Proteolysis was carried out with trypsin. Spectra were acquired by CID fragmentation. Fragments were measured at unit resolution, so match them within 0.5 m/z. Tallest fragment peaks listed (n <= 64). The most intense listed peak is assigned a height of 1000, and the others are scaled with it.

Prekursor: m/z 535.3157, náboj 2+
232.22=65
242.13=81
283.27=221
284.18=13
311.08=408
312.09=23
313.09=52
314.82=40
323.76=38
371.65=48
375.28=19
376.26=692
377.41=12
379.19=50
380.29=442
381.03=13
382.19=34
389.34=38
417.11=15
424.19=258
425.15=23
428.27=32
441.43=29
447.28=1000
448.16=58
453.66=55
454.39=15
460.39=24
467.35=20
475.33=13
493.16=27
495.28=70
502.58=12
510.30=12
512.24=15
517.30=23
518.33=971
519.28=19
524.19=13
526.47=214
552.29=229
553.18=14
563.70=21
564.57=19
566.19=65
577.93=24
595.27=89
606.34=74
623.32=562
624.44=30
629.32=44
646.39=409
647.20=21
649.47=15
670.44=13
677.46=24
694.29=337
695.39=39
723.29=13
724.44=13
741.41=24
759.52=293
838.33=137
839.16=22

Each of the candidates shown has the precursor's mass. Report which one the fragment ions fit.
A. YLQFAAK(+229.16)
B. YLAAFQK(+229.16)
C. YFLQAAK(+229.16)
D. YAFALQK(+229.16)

C = YFLQAAK(+229.16). For the b and y ions, the match counts are 7 for A, 4 for B, 13 for C and 5 for D.

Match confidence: 99%
Annotation: a2 = 283.27, b2 = 311.08, y4++ = 323.76, y1 = 376.26, y1 13C = 377.41, y5++ = 380.29, b3 = 424.19, b3 13C = 425.15, y2 = 447.28, y2 13C = 448.16, y3 = 518.33, y3 13C = 519.28, p-H2O++ = 526.47, b4 = 552.29, b4 13C = 553.18, a5 = 595.27, b5-NH3 = 606.34, b5 = 623.32, b5 13C = 624.44, y4-NH3 = 629.32, y4 = 646.39, y4 13C = 647.20, b6 = 694.29, b6 13C = 695.39, y5 = 759.52